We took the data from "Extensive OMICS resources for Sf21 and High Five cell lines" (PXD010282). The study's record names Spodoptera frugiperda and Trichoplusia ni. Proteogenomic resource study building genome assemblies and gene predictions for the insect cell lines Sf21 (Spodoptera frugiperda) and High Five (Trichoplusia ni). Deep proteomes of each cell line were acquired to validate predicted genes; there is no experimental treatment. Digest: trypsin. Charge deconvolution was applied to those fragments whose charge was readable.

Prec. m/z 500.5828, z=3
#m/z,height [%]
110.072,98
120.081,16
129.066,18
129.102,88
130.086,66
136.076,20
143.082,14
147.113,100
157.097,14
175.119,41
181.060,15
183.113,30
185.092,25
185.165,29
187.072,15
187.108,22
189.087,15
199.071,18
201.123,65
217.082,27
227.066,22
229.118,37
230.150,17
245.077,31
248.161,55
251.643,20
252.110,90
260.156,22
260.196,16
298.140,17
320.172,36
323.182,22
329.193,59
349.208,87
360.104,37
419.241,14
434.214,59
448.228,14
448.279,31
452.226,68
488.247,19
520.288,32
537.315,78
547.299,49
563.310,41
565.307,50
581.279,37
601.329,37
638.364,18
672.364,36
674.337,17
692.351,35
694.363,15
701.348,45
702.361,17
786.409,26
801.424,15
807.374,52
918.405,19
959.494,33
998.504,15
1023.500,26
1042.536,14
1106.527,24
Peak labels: 147.113 [y1 +K], 248.161 [y2 +T], 349.208 [y3 +T], 448.279 [y4 +V], 692.351 [y6 +ED], 807.374 [y7 +D], 252.110 [b3 +GGH], 452.226 [b5 +VT], 565.307 [b6 +L], 129.102 [y1-H2O], 130.086 [y1-NH3], 230.150 [y2-H2O], 674.337 [y6-H2O], 918.405 [y8-NH3], 434.214 [b5-H2O], 547.299 [b6-H2O], 537.315 [a6], 183.113 [int(VT-H2O)], 201.123 [int(VT)], 217.082 [int(DE-CO)], 227.066 [int(DE-H2O)], 245.077 [int(DE)], 360.104 [int(DED)], 110.072 [immonium H]
Top hit: GGHVTLQDEDVTTK
Assignment confidence: 0.99
Other possibilities: none
Formula: C62H102N18O25; Theoretical neutral mass: 1498.7264 Da; Precursor mass error: +0.1 ppm; Matched intensity: 57%; Bond coverage: 9 of 13; Neutral mass: 1498.727 Da